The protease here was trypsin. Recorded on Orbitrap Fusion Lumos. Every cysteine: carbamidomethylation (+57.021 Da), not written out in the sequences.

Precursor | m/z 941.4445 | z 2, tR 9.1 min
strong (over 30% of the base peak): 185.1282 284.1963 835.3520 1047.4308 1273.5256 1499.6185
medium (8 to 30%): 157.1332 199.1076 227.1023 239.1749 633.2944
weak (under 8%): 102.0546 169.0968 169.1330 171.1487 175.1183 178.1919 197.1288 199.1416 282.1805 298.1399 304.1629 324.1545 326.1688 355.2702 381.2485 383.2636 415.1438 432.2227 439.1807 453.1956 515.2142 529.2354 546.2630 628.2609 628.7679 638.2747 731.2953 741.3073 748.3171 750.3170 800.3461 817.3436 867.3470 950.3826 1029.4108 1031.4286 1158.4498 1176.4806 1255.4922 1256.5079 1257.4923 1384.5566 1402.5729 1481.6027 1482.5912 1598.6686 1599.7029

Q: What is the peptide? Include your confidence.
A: ALVVPEPEPDSDSNQER
How sure: 99%
Not ruled out: none

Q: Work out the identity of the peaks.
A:
- 175.1183: y1
- 304.1629: y2
- 432.2227: y3
- 546.2630: y4
- 633.2944: y5
- 748.3171: y6
- 835.3520: y7
- 950.3826: y8
- 1047.4308: y9
- 1176.4806: y10
- 1273.5256: y11
- 1402.5729: y12
- 1499.6185: y13
- 750.3170: y13²⁺
- 1598.6686: y14
- 185.1282: b2
- 284.1963: b3
- 383.2636: b4
- 529.2354: y4-NH3
- 731.2953: y6-NH3
- 817.3436: y7-H2O
- 1029.4108: y9-H2O
- 515.2142: y9-H2O²⁺
- 1158.4498: y10-H2O
- 1256.5079: y11-NH3
- 628.2609: y11-H2O²⁺
- 1384.5566: y12-H2O
- 1481.6027: y13-H2O
- 1482.5912: y13-NH3
- 741.3073: y13-H2O²⁺
- 157.1332: a2
- 355.2702: a4
- 169.1330: internal-VP-CO
- 171.1487: internal-VV-CO
- 197.1288: internal-VP
- 199.1076: internal-PE-CO
- 199.1416: internal-VV
- 227.1023: internal-PE
- 324.1545: internal-PEP
- 326.1688: internal-VPE
- 415.1438: internal-PDSD
- 439.1807: internal-PEPD
- 453.1956: internal-PEPE
- 102.0546: Imm-E
- 628.7679: y11-H2O²⁺+i